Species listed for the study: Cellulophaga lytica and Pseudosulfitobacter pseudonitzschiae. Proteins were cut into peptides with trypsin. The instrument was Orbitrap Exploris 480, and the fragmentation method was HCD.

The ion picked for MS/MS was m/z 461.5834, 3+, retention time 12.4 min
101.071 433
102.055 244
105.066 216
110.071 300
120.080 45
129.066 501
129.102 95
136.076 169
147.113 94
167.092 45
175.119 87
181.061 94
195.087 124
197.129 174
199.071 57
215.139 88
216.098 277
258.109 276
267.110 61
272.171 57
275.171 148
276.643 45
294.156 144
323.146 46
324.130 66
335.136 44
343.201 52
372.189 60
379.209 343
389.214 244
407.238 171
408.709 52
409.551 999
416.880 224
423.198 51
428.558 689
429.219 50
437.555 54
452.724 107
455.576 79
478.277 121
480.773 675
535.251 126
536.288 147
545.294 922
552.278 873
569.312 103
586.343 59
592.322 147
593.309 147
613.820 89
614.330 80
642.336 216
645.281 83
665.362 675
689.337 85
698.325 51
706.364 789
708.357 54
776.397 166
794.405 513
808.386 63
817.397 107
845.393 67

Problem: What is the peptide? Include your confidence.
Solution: VGHEFGAVTGRPR
Probability correct: 0.99

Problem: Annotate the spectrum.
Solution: Imm-E (102.055), Imm-H (110.071), Imm-F (120.080), a2 (129.102), y1 (175.119), y2 (272.171), b3 (294.156), int(GHE) (324.130), y8++ (407.238), y11+++ (409.551), b4 (423.198), y12+++ (428.558), precursor-H2O+++ (455.576), y9++ (480.773), y10-H2O++ (536.288), y10++ (545.294), y5-NH3 (569.312), y5 (586.343), y11++ (613.820), y12++ (642.336), b7 (698.325)
Probable co-eluting peptide: GAEIYNGAK (2+), giving b2 (129.066), y1 (147.113), b3 (258.109), y3 (275.171), y4 (389.214), y5 (552.278), y6 (665.362), y7 (794.405)